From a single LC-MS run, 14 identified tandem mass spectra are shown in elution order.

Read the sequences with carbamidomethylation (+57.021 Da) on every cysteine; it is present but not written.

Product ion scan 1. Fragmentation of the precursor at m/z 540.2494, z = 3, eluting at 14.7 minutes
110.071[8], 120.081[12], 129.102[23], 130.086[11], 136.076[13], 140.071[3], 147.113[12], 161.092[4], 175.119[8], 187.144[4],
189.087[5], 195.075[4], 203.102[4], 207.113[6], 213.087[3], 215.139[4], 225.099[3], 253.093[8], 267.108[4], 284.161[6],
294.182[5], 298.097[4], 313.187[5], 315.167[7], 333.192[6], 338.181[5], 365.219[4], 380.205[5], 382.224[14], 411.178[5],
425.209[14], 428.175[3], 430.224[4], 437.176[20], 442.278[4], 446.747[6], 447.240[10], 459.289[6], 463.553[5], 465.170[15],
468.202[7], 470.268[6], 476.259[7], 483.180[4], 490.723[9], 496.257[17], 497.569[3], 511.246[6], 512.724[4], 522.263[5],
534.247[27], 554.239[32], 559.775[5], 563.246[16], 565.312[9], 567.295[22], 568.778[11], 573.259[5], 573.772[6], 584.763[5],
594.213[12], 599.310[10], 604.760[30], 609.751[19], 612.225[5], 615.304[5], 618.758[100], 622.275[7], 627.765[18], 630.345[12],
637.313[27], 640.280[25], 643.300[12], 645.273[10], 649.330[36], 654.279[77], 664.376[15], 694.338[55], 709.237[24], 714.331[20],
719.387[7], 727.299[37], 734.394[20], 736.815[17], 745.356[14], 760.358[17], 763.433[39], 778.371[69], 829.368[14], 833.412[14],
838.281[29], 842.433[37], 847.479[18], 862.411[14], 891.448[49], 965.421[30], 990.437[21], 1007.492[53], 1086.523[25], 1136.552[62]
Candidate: ETDHEDELREAFK
Reliability: 0.99
Other candidates: -
Modifications: none | Elemental formula: C68H103N19O27 | Explained intensity: 42% | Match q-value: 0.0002 | From protein: EF-hand domain-containing protein (PPAR00522_LOCUS3499, A0A6U0U086)
Fragment assignments: 147.113 = y1, 294.182 = y2, 365.219 = y3, 763.433 = y6, 382.224 = y6++, 446.747 = y7++, 1136.552 = y9, 568.778 = y9++, 637.313 = y10++, 425.209 = y10+++, 463.553 = y11+++, 745.356 = y12++, 483.180 = b4, 612.225 = b5, 563.246 = b9++, 627.765 = b10++, 736.815 = b12++, 129.102 = y1-H2O, 130.086 = y1-NH3, 476.259 = y4-H2O, 559.775 = y9-H2O++, 213.087 = b2-H2O, 465.170 = b4-H2O, 594.213 = b5-H2O, 709.237 = b6-H2O, 838.281 = b7-H2O, 554.239 = b9-H2O++, 618.758 = b10-H2O++, 654.279 = b11-H2O++, 203.102 = a2, 534.247 = precursor-H2O+++, 470.268 = int LREA, 110.071 = Imm-H, 120.081 = Imm-F

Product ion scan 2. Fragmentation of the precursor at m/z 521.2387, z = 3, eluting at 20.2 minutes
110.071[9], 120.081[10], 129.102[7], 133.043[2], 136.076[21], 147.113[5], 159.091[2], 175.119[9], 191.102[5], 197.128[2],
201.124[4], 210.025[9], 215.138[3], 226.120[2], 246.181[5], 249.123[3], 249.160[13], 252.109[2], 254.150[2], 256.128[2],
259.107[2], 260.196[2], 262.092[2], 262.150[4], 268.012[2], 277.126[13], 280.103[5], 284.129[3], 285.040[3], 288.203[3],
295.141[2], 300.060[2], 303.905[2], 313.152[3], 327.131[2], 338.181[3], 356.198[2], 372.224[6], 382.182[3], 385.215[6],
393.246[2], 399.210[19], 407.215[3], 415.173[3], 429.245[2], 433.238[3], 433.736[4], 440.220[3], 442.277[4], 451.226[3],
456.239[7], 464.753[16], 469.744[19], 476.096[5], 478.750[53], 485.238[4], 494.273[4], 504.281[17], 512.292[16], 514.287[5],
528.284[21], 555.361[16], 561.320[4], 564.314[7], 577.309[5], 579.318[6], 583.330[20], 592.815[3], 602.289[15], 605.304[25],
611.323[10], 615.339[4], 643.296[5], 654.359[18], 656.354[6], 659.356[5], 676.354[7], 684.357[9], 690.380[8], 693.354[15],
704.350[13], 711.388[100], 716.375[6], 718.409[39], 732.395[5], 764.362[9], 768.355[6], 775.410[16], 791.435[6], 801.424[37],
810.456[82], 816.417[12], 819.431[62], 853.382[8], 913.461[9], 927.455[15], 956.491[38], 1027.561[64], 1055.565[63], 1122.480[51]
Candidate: [Acetyl]-M[Oxidation]SNNTTSNALAHSR
Reliability: 0.85
Other candidates: -
Modifications: acetylation on the N-terminus and oxidation on M1 | Elemental formula: C60H100N22O25S | Explained intensity: 15% | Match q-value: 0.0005 | From protein: Uncharacterized protein (PPAR00522_LOCUS5621, A0A7S0UV72)
Fragment assignments: 175.119 = y1, 262.150 = y2, 399.210 = y3, 583.330 = y5, 956.491 = y9, 478.750 = y9++, 382.182 = y3-NH3, 191.102 = y3-H2O++, 469.744 = y9-H2O++, 327.131 = b3-CH4SO, 110.071 = Imm-H

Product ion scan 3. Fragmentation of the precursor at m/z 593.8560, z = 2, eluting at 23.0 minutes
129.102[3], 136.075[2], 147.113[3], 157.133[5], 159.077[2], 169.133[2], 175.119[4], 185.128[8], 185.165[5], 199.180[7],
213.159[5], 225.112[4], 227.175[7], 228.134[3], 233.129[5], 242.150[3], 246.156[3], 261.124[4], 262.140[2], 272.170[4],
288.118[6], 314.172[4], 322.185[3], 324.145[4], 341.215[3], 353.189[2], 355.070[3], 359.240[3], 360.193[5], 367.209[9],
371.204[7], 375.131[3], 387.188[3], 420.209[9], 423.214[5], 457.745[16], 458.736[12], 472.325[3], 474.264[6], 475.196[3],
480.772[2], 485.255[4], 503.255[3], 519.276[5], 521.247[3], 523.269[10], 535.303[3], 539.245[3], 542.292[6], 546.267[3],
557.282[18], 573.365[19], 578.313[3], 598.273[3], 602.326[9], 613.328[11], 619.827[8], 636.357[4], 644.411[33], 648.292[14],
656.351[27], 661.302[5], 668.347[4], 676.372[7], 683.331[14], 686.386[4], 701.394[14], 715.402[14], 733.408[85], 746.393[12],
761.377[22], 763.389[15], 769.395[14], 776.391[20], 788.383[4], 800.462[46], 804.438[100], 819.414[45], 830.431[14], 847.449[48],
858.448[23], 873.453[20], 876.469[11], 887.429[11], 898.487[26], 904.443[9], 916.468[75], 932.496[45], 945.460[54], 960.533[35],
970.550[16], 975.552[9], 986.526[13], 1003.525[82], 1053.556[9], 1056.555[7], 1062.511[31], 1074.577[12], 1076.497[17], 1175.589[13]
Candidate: LLLNPLNHPR
Reliability: 0.99
Other candidates: -
Modifications: none | Elemental formula: C54H91N17O13 | Explained intensity: 17% | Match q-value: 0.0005 | From protein: MICOS complex subunit MIC60 (PPAR00522_LOCUS6704, A0A7S0URZ6)
Fragment assignments: 175.119 = y1, 272.170 = y2, 523.269 = y4, 636.357 = y5, 733.408 = y6, 367.209 = y6++, 847.449 = y7, 960.533 = y8, 480.772 = y8++, 227.175 = b2, 830.431 = y7-NH3, 199.180 = a2

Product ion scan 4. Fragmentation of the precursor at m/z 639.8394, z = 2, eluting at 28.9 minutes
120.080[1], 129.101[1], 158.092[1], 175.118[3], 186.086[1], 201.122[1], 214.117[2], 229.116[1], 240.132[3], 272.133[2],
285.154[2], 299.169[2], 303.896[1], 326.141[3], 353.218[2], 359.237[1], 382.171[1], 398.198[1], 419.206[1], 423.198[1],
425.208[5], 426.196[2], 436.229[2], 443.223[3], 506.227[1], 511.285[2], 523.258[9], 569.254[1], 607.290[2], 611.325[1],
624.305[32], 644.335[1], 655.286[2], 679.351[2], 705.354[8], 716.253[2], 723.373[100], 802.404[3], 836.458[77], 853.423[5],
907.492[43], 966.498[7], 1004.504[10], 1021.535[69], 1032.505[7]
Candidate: GTVNAIVTSFNR
Reliability: 0.99
Other candidates: -
Modifications: none | Elemental formula: C55H91N17O18 | Explained intensity: 87% | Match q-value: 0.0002
Fragment assignments: 175.118 = y1, 436.229 = y3, 523.258 = y4, 624.305 = y5, 723.373 = y6, 836.458 = y7, 907.492 = y8, 1021.535 = y9, 611.325 = y11++, 443.223 = b5, 158.092 = y1-NH3, 272.133 = y2-NH3, 506.227 = y4-NH3, 1004.504 = y9-NH3, 240.132 = b3-H2O, 425.208 = b5-H2O, 426.196 = b5-NH3, 186.086 = int NA, 201.122 = int TV, 214.117 = int VN, 285.154 = int VNA, 299.169 = int NAI, 120.080 = Imm-F

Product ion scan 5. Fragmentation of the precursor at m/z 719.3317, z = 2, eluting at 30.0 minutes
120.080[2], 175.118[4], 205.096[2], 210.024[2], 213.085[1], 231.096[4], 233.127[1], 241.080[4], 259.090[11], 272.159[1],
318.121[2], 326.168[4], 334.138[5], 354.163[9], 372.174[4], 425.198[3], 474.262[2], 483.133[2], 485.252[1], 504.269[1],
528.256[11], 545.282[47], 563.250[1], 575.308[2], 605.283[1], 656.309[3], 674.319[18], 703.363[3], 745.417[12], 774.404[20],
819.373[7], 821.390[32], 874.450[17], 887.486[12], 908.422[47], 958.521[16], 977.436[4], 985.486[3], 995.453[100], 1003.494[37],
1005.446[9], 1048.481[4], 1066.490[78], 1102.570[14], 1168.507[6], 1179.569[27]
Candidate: EELASSFEPLCR
Reliability: 0.99
Other candidates: -
Modifications: only the fixed ones | Elemental formula: C61H96N16O22S | Explained intensity: 69% | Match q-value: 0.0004 | From protein: Histidine kinase/HSP90-like ATPase domain-containing protein (PPAR00522_LOCUS4329, A0A7S0YC02)
Fragment assignments: 175.118 = y1, 545.282 = y4, 674.319 = y5, 821.390 = y6, 908.422 = y7, 995.453 = y8, 1066.490 = y9, 1179.569 = y10, 259.090 = b2, 372.174 = b3, 318.121 = y2-NH3, 528.256 = y4-NH3, 656.309 = y5-H2O, 977.436 = y8-H2O, 1048.481 = y9-H2O, 241.080 = b2-H2O, 354.163 = b3-H2O, 425.198 = b4-H2O, 231.096 = a2, 272.159 = int LAS, 120.080 = Imm-F

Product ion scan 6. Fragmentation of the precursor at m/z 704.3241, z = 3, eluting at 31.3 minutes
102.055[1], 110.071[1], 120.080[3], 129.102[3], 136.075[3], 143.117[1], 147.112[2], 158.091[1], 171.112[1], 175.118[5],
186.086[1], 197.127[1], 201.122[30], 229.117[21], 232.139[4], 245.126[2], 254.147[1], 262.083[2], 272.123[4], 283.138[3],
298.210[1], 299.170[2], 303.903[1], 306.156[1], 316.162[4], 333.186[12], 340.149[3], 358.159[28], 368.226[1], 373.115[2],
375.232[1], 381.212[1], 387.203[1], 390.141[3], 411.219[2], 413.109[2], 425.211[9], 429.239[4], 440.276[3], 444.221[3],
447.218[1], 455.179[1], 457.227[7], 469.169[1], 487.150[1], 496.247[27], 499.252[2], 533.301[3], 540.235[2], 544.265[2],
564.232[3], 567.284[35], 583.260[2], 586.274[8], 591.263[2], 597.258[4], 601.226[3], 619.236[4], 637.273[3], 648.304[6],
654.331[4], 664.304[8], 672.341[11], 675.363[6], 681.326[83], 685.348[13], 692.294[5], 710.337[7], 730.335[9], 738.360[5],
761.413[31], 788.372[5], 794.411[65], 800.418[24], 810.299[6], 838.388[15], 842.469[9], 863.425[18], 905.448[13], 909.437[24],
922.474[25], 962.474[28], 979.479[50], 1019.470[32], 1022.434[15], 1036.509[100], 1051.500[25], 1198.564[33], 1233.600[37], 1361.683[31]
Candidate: DLEVEVENM[Oxidation]GGQLNAYTGR
Reliability: 0.99
Other candidates: -
Modifications: oxidation on M9 | Elemental formula: C87H139N25O34S | Explained intensity: 48% | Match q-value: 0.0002 | From protein: mitochondrial processing peptidase (PPAR00522_LOCUS13793, A0A7S0V6E6)
Fragment assignments: 175.118 = y1, 232.139 = y2, 333.186 = y3, 496.247 = y4, 567.284 = y5, 681.326 = y6, 794.411 = y7, 922.474 = y8, 1036.509 = y10, 229.117 = b2, 358.159 = b3, 457.227 = b4, 586.274 = b5, 158.091 = y1-NH3, 316.162 = y3-NH3, 664.304 = y6-NH3, 905.448 = y8-NH3, 340.149 = b3-H2O, 201.122 = a2, 186.086 = int GQ, 262.083 = int NM[Oxidation], 299.170 = int GQL, 390.141 = int M[Oxidation]GGQ, 102.055 = Imm-E, 136.075 = Imm-Y

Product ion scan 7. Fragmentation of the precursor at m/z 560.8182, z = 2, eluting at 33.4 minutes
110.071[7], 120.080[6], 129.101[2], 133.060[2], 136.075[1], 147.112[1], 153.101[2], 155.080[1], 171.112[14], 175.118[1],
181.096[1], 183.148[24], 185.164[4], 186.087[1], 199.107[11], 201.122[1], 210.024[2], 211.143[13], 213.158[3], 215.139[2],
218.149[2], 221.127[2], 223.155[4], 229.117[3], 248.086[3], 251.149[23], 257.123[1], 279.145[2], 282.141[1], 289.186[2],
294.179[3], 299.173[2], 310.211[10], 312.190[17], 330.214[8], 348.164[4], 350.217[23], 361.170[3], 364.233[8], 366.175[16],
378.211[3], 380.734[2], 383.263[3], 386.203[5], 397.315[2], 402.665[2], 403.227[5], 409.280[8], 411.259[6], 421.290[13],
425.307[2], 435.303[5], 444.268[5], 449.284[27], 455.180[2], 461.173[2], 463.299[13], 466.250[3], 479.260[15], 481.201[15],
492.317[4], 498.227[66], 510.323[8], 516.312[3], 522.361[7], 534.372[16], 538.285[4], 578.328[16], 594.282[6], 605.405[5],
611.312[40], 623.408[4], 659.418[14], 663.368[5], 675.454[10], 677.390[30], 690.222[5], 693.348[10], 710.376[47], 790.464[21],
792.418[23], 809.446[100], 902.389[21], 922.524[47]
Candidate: TPIVVLHLDN
Reliability: 0.99
Other candidates: -
Modifications: none | Elemental formula: C51H85N13O15 | Explained intensity: 75% | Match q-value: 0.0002 | From protein: UspA domain-containing protein (PPAR00522_LOCUS14004, A0A7S0VC41)
Fragment assignments: 133.060 = y1, 248.086 = y2, 361.170 = y3, 498.227 = y4, 611.312 = y5, 710.376 = y6, 809.446 = y7, 922.524 = y8, 199.107 = b2, 312.190 = b3, 411.259 = b4, 510.323 = b5, 623.408 = b6, 380.734 = b7++, 481.201 = y4-NH3, 594.282 = y5-NH3, 693.348 = y6-NH3, 792.418 = y7-NH3, 181.096 = b2-H2O, 294.179 = b3-H2O, 492.317 = b5-H2O, 605.405 = b6-H2O, 171.112 = a2, 383.263 = a4, 183.148 = int PI-CO, 185.164 = int IV-CO, 201.122 = int LD-CO, 211.143 = int PI, 213.158 = int IV, 223.155 = int LH-CO, 229.117 = int LD, 251.149 = int LH, 310.211 = int PIV, 350.217 = int VLH, 364.233 = int LHL, 366.175 = int HLD, 409.280 = int PIVV, 425.307 = int IVVL, 449.284 = int VVLH, 463.299 = int VLHL, 479.260 = int LHLD, 522.361 = int PIVVL, 659.418 = int PIVVLH, 110.071 = Imm-H

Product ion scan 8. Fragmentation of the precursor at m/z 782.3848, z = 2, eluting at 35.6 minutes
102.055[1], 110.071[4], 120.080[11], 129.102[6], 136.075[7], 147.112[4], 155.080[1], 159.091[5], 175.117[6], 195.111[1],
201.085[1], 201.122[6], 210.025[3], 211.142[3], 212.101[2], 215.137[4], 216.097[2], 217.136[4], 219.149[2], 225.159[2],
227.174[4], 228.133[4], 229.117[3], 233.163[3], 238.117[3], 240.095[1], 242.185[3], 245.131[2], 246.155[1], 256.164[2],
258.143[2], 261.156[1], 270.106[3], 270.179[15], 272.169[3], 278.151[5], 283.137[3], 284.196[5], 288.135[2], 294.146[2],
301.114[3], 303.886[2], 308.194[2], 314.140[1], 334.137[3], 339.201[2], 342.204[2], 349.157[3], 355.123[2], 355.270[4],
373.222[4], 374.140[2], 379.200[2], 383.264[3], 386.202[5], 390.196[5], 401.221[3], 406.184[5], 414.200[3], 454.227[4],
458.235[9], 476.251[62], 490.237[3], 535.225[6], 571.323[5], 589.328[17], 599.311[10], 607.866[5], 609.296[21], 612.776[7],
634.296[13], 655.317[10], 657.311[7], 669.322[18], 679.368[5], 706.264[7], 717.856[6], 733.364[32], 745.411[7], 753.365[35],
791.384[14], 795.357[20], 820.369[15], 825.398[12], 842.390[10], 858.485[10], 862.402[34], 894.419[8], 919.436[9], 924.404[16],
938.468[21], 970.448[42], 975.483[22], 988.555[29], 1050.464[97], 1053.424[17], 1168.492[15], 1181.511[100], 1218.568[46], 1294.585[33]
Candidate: VGIIMGSDSDLPTMK
Reliability: 0.99
Other candidates: -
Modifications: none | Elemental formula: C66H114N16O23S2 | Explained intensity: 37% | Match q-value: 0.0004 | From protein: phosphoribosylaminoimidazole carboxylase (PPAR00522_LOCUS19010, A0A7S0VHZ4)
Fragment assignments: 147.112 = y1, 278.151 = y2, 379.200 = y3, 476.251 = y4, 589.328 = y5, 791.384 = y7, 1050.464 = y10, 1181.511 = y11, 1294.585 = y12, 270.179 = b3, 383.264 = b4, 571.323 = b6, 458.235 = y4-H2O, 842.390 = b9-H2O, 129.102 = a2, 242.185 = a3, 355.270 = a4, 284.196 = int GII

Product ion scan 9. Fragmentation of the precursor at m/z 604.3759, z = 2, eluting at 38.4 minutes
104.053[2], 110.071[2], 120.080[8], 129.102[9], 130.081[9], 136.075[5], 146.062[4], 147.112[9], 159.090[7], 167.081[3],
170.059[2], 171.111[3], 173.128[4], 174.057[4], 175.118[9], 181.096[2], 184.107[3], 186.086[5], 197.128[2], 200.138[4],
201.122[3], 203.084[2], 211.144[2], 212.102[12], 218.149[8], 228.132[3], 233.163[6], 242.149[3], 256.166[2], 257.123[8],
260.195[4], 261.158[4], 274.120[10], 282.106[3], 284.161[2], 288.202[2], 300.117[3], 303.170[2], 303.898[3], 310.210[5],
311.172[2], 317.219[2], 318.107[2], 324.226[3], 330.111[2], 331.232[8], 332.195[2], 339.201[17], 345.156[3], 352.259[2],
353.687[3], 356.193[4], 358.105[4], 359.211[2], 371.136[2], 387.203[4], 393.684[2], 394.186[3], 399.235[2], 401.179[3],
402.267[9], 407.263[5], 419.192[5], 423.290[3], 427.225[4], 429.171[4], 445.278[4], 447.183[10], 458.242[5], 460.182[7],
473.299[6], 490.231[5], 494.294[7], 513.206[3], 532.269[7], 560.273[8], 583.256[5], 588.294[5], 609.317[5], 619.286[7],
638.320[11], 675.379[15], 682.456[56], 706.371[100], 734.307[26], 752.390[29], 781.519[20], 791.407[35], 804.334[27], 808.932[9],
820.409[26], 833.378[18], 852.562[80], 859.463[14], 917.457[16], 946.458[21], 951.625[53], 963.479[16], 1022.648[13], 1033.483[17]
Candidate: NAAVAVPIILAR
Reliability: 0.99
Other candidates: -
Modifications: none | Elemental formula: C55H98N16O14 | Explained intensity: 26% | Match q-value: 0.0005 | From protein: Histone deacetylase interacting domain-containing protein (PPAR00522_LOCUS20700, A0A7S0VM12)
Fragment assignments: 175.118 = y1, 682.456 = y6, 781.519 = y7, 852.562 = y8, 951.625 = y9, 186.086 = b2, 257.123 = b3, 356.193 = b4, 427.225 = b5, 399.235 = a5, 242.149 = int AAV, 310.210 = int VPI, 324.226 = int PII

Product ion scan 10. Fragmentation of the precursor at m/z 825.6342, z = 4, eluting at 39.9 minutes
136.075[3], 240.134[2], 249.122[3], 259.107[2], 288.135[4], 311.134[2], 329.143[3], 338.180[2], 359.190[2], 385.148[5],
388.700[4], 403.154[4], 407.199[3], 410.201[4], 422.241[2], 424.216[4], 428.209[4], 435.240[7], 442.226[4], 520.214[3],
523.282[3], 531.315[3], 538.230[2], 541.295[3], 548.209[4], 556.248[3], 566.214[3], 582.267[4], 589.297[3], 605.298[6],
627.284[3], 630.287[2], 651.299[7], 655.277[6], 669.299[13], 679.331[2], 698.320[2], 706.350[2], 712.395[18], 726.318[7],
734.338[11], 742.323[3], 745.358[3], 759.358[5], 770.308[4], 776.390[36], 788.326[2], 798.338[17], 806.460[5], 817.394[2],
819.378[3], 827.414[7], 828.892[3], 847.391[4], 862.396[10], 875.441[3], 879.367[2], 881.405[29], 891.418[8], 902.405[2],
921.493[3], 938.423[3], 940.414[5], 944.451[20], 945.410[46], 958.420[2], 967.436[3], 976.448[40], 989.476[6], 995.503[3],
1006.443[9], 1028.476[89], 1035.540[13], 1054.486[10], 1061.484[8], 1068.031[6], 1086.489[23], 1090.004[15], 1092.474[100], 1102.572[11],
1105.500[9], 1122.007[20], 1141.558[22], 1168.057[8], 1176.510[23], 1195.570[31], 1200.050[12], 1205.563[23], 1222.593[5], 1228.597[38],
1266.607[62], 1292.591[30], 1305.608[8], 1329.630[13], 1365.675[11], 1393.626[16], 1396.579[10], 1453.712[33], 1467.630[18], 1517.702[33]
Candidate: EFGSYFGIGVAGYPEAHPDSIVDDPEQM[Oxidation]KK
Reliability: 0.90
Other candidates: -
Modifications: oxidation on M28 | Elemental formula: C148H215N35O49S | Explained intensity: 31% | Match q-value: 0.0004 | From protein: MTHFR SAM-binding regulatory domain-containing protein (PPAR00522_LOCUS14581, A0A7S0YJX9)
Fragment assignments: 422.241 = y3, 679.331 = y5, 776.390 = y6, 388.700 = y6++, 891.418 = y7, 1006.443 = y8, 1105.500 = y9, 1305.608 = y11, 1517.702 = y13, 759.358 = y13++, 976.448 = y17++, 651.299 = y17+++, 1086.489 = y19++, 1122.007 = y20++, 1200.050 = y22++, 788.326 = b7, 958.420 = b9, 712.395 = y6-CH4SO, 827.414 = y7-CH4SO, 1453.712 = y13-CH4SO, 819.378 = y14-NH3++, 944.451 = y17-CH4SO++, 967.436 = y17-H2O++, 1054.486 = y19-CH4SO++, 1090.004 = y20-CH4SO++, 1168.057 = y22-CH4SO++, 259.107 = b2-H2O, 403.154 = b4-H2O, 566.214 = b5-H2O, 770.308 = b7-H2O, 940.414 = b9-H2O, 249.122 = a2, 630.287 = int PEQM[Oxidation]K, 136.075 = Imm-Y

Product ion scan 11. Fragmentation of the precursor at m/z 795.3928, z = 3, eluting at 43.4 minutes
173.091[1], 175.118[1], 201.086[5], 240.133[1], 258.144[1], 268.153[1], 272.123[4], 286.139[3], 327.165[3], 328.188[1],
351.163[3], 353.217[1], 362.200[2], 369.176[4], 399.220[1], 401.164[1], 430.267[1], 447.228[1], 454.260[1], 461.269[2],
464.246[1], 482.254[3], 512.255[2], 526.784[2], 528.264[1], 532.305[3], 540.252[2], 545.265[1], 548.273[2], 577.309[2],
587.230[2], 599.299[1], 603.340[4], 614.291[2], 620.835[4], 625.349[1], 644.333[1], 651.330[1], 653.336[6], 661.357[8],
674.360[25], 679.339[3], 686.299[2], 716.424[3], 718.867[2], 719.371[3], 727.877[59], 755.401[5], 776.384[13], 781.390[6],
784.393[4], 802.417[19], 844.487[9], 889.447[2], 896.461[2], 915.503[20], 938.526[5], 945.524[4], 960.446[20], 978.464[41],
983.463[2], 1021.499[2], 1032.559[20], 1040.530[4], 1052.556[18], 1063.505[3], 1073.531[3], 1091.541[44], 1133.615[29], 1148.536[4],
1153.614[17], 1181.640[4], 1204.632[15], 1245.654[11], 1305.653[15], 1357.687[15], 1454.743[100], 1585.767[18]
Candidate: AEAEADVLMPGFTHLQPAMTVR
Reliability: 0.99
Other candidates: -
Modifications: none | Elemental formula: C104H166N28O32S2 | Explained intensity: 51% | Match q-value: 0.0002 | From protein: argininosuccinate lyase (PPAR00522_LOCUS21119, A0A7S0VKC7)
Fragment assignments: 175.118 = y1, 577.309 = y5, 674.360 = y6, 802.417 = y7, 915.503 = y8, 1052.556 = y9, 526.784 = y9++, 1153.614 = y10, 1357.687 = y12, 1454.743 = y13, 727.877 = y13++, 1585.767 = y14, 201.086 = b2, 272.123 = b3, 401.164 = b4, 587.230 = b6, 686.299 = b7, 718.867 = y13-H2O++, 719.371 = y13-NH3++, 784.393 = y14-H2O++, 1148.536 = y21-NH3++, 173.091 = a2, 286.139 = int ADV, 399.220 = int ADVL, 540.252 = int PGFTH, 653.336 = int PGFTHL

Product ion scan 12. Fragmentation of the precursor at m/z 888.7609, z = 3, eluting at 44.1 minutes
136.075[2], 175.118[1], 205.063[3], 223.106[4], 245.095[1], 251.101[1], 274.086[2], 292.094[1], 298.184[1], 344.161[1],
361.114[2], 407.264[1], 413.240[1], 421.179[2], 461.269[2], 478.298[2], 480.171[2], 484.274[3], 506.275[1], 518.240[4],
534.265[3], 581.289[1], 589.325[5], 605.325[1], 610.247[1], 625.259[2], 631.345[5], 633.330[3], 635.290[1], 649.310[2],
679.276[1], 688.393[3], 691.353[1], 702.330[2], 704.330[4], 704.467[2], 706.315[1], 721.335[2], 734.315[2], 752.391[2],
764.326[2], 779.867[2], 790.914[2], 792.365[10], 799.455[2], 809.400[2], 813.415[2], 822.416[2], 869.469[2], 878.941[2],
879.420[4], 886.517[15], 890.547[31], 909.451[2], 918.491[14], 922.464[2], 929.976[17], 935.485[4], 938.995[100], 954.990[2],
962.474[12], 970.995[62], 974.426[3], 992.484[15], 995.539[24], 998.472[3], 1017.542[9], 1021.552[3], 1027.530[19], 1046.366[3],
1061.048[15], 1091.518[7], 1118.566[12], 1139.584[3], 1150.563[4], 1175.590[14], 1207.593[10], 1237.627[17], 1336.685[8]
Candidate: SYNDMLPSILNNM[Oxidation]GPDSLNQLRR
Reliability: 0.90
Other candidates: -
Modifications: oxidation on M13 | Elemental formula: C111H182N34O38S2 | Explained intensity: 54% | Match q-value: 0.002 | From protein: Nascent polypeptide-associated complex subunit beta (PPAR00522_LOCUS12989, A0A6U0WIK2)
Fragment assignments: 175.118 = y1, 886.517 = y7, 822.416 = y14++, 878.941 = y15++, 922.464 = y16++, 970.995 = y17++, 1027.530 = y18++, 1150.563 = y20++, 1207.593 = y21++, 251.101 = b2, 480.171 = b4, 813.415 = y14-H2O++, 938.995 = y17-CH4SO++, 962.474 = y17-NH3++, 995.539 = y18-CH4SO++, 1118.566 = y20-CH4SO++, 1175.590 = y21-CH4SO++, 223.106 = a2, 361.114 = int NDM, 136.075 = Imm-Y

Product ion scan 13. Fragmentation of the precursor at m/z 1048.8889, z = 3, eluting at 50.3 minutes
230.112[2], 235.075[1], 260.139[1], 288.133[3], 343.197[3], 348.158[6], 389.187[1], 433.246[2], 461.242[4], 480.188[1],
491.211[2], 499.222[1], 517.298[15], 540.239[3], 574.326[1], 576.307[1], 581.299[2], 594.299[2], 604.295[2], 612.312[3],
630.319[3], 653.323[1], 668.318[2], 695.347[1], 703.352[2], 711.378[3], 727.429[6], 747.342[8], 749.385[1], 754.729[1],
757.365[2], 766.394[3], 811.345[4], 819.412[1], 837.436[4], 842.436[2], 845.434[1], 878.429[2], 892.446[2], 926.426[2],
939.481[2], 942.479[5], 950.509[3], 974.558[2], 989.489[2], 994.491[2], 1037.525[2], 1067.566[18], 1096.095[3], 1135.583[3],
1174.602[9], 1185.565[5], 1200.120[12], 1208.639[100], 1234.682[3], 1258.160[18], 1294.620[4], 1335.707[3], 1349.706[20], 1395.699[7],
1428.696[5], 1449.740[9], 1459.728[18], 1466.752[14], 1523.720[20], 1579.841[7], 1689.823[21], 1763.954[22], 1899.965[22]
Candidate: TWTQLVPENQAILALAGRDPNEPIPSSVK
Reliability: 0.90
Other candidates: -
Modifications: none | Elemental formula: C140H226N38O44 | Explained intensity: 54% | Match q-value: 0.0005
Fragment assignments: 517.298 = y5, 727.429 = y7, 1067.566 = y10, 1395.699 = y13, 1466.752 = y14, 1579.841 = y15, 1763.954 = y17, 974.558 = y19++, 1208.639 = y23++, 288.133 = b2, 389.187 = b3, 630.319 = b5, 1258.160 = b23++, 1449.740 = y14-NH3, 1200.120 = y23-NH3++, 499.222 = b4-H2O, 612.312 = b5-H2O, 711.378 = b6-H2O, 260.139 = a2, 230.112 = int TQ, 343.197 = int TQL, 540.239 = int PENQA, 653.323 = int PENQAI

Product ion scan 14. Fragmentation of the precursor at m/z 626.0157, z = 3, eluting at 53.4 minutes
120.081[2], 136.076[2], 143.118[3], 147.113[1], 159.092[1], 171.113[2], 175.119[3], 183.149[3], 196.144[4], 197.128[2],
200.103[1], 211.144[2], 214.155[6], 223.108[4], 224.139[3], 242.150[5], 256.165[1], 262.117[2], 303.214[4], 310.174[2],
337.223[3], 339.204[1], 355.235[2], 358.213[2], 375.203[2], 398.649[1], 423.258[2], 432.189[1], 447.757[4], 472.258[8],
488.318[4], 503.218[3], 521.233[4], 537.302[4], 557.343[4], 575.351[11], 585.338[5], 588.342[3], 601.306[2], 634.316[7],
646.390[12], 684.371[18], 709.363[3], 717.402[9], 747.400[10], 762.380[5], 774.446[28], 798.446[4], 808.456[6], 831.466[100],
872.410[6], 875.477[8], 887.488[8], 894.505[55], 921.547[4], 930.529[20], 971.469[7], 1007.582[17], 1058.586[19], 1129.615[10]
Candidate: SYQAALIAGAVGGAASSLIR
Reliability: 0.99
Other candidates: -
Modifications: none | Elemental formula: C82H138N24O26 | Explained intensity: 53% | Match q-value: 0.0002
Fragment assignments: 175.119 = y1, 488.318 = y4, 575.351 = y5, 646.390 = y6, 774.446 = y8, 831.466 = y9, 930.529 = y10, 1058.586 = y12, 1129.615 = y13, 521.233 = b5, 634.316 = b6, 747.400 = b7, 557.343 = y5-H2O, 432.189 = b4-H2O, 503.218 = b5-H2O, 223.108 = a2, 143.118 = int AV-CO, 171.113 = int AV, 200.103 = int QA, 256.165 = int AAL, 136.076 = Imm-Y
Probably co-isolated: QILPIFNLYK, charge 2, m/z 624.87; its peaks: 147.113 = y1, 242.150 = b2, 310.174 = y2, 355.235 = b3, 423.258 = y3, 537.302 = y4, 684.371 = y5, 894.505 = y7

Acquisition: Species: Polytomella sp. SAG 198.80. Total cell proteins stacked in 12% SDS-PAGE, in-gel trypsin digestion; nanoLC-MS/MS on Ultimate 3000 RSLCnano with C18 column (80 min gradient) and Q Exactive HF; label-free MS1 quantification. The sample: strain: SAG 198.80; material: cells; medium: HAP medium with acetate (1 gC/L); time: exponential growth phase. Digestion: trypsin. Measurements were performed with Q Exactive HF as the instrument.